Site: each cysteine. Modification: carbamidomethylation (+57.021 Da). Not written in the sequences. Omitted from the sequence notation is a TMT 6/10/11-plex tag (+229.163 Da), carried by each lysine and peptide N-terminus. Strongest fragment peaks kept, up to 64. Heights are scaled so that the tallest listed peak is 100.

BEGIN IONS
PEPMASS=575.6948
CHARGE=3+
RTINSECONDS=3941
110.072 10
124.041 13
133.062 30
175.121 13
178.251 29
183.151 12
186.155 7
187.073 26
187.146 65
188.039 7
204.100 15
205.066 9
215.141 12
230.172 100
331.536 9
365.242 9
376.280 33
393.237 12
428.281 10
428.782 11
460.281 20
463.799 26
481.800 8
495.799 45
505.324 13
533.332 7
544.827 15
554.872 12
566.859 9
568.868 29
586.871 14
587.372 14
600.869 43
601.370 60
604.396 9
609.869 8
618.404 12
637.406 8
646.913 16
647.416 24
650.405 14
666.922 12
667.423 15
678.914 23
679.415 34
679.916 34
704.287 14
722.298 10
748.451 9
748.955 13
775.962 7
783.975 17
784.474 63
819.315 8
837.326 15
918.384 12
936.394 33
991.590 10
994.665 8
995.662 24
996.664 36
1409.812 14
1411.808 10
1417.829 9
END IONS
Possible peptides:
- YTVNGKVEK, strong, 90%
Mods: only the fixed ones
Molecular formula: C70[13C]12H136N15[15N]3O21
Monoisotopic mass: 1724.0441 Da
Explained intensity: 17%
Cleavages seen: 5 of 8
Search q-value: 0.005
From protein: ATP synthase epsilon chain (atpC, B8FZ33)
Residues: 53-61
Taxon: Desulfitobacterium hafniense
Observed mass: 1724.063 Da
Stretches of unproven order: T2-V3, N4-K6
Peak labels:
mz,ion
230.17,intact tag
365.24,a1
376.28,y1
393.24,b1
505.32,y2
566.86,y6++
604.40,y3
666.92,y8++
667.42,y8++ 13C

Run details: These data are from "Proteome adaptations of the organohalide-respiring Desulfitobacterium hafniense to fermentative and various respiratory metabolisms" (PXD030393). The sample was obtained from Desulfitobacterium hafniense DCB-2. Sample conditions: strain: DCB-2; material: cells; extract: OFF-Gel peptide fraction; fraction: 11. Digestion protease: trypsin. Mass spectrometer: Orbitrap Fusion Lumos. Fragmentation method: HCD.